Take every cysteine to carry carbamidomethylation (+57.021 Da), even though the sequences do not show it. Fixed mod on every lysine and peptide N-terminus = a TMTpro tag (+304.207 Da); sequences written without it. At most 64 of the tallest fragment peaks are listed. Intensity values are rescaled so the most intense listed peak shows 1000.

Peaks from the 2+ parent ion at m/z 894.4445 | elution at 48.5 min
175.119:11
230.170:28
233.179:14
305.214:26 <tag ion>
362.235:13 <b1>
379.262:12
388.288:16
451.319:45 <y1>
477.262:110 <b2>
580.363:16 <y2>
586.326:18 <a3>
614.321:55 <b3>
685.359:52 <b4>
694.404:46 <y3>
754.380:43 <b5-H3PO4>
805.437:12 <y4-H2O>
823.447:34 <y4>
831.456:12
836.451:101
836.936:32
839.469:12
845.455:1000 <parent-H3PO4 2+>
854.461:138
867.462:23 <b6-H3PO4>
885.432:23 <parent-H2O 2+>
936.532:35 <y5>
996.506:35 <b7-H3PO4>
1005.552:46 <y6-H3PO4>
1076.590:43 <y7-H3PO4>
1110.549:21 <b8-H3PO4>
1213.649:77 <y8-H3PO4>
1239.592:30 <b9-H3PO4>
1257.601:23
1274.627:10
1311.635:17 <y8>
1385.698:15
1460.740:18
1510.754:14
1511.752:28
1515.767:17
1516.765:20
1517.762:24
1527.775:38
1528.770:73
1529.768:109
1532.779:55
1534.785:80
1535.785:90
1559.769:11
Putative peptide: GDHAS(+79.97)LENEK (0.99)
Modifications: phosphorylation on S5
Theoretical neutral mass: 1786.8748 Da
Precursor error: -0.2 ppm
Bond coverage: 9 of 9
Order not shown by the fragments: none

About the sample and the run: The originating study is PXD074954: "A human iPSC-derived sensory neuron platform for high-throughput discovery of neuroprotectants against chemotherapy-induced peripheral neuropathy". Species of origin: Homo sapiens. Sample details: run type: fraction series; extract: Fe-NTA phosphopeptide enrichment; fraction: 9. Digestion: trypsin. These are HCD spectra acquired on Orbitrap Ascend.